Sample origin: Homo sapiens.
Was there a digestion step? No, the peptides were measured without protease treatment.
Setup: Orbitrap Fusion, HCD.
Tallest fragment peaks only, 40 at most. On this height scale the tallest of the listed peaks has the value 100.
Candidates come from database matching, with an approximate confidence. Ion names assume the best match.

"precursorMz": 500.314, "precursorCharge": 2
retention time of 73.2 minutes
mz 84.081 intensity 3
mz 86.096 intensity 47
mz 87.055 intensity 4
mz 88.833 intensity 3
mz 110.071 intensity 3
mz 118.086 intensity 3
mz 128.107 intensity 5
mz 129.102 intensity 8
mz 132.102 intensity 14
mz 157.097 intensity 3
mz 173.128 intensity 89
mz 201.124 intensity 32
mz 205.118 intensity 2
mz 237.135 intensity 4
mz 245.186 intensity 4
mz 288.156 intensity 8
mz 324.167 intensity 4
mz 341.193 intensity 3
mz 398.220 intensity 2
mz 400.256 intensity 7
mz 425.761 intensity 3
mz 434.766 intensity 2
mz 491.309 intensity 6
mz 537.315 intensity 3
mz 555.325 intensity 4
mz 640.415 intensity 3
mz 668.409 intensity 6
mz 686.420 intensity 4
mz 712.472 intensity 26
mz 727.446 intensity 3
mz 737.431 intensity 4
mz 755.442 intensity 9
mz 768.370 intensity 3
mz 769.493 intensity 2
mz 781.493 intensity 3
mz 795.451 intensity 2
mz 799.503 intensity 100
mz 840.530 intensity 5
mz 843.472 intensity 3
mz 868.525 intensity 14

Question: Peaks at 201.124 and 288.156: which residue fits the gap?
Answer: Difference 87.032, in line with serine (S) (residue mass 87.032).

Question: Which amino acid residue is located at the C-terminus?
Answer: Leucine or isoleucine, written L/I.

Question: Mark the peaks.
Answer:
imm(L/I)	86.096
y1	132.102
a2	173.128
b2	201.124
y2	245.186
b3	288.156
internal SPR	341.193
y7++	400.256
b8-H2O++	425.761
b8++	434.766
precursor-H2O++	491.309
y6	712.472
a7	727.446
b7-H2O	737.431
b7	755.442
y7-H2O	781.493
y7	799.503
a8	840.530
b8	868.525

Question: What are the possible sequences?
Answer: SISPRLTLL - near certain, 99%

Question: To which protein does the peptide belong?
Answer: Antigen peptide transporter 2 (TAP2, Q03519), residues 287 to 295.

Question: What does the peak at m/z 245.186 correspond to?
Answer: m/z 245.186 is labelled y2, which refers to the last 2 residues (LL), charge 1+.